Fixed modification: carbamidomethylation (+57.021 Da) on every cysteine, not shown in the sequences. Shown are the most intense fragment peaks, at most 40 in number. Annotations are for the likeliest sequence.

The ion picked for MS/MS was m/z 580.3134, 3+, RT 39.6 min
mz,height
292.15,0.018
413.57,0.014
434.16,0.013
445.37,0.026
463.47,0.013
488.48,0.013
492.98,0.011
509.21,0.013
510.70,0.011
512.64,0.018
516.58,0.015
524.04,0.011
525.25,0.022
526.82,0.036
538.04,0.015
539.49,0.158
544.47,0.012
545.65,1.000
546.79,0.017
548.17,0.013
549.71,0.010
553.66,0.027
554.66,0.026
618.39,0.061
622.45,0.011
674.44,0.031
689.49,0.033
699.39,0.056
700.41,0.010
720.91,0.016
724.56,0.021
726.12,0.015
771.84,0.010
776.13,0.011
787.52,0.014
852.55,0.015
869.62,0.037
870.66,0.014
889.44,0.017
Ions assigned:
* 545.65 = y9^2
* 539.49 = b10^2
Proposed peptides:
- MSSNETSVLKFAIRR - outside chance, 25%
Observed mass: 1737.918 Da

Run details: The sample under study is from Sus scrofa domesticus. Experimental condition: strain: Pietrain; material: ejaculated spermatozoa; health: mature fertile; fraction: gel band 3; extract: SDS extraction, SDS-PAGE in-gel tryptic digest. Proteolytic enzyme: trypsin. Instrument and fragmentation method: LTQ Orbitrap Velos, CID. Fragment masses are of low resolution, good to about 0.5 m/z.